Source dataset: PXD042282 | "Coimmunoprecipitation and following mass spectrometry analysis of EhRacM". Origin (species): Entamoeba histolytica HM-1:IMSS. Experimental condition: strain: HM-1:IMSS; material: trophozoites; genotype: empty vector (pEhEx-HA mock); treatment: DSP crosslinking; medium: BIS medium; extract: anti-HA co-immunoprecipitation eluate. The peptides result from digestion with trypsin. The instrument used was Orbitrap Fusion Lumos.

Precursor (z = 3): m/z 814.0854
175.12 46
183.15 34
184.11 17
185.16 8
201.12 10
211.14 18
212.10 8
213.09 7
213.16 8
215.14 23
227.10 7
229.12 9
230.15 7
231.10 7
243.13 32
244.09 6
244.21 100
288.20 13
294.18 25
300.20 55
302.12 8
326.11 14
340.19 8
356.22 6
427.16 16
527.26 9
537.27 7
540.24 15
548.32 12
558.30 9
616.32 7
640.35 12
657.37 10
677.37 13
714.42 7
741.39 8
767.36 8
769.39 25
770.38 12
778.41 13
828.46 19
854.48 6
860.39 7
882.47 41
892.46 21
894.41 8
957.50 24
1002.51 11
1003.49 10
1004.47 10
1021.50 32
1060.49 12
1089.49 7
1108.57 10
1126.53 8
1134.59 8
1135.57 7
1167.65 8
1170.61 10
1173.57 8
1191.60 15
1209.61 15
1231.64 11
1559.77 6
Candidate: IELFEHLPETPIENTELM[Oxidation]IR (prob. 98%)
Modified residues: oxidation on M18
Explained intensity: 45%
Backbone bonds with an ion: 14 of 19
Protein's organism: Entamoeba histolytica
Residues whose order the peaks leave open: I1-E2, F4-H6, P8-E9, L17-M18
Explained peaks:
y1 +R 175.12
y2 +I 288.20
y4 +LM[Oxidation] 548.32
y5 +E 677.37
y6 +T 778.41
y7 +N 892.46
y8 +E 1021.50
y9 +I 1134.59
y10 +P 1231.64
y10++ 616.32
b2 +IE 243.13
b3 +L 356.22
b6 +FEH 769.39
b7 +L 882.47
b9 +PE 1108.57
b10 +T 1209.61
y6-CH4SO 714.42
y7-CH4SO 828.46
y8-CH4SO 957.50
y8-NH3 1004.47
b10-H2O 1191.60
a2 215.14
a6 741.39
a7 854.48
int LPE 340.19
int LFEH 527.26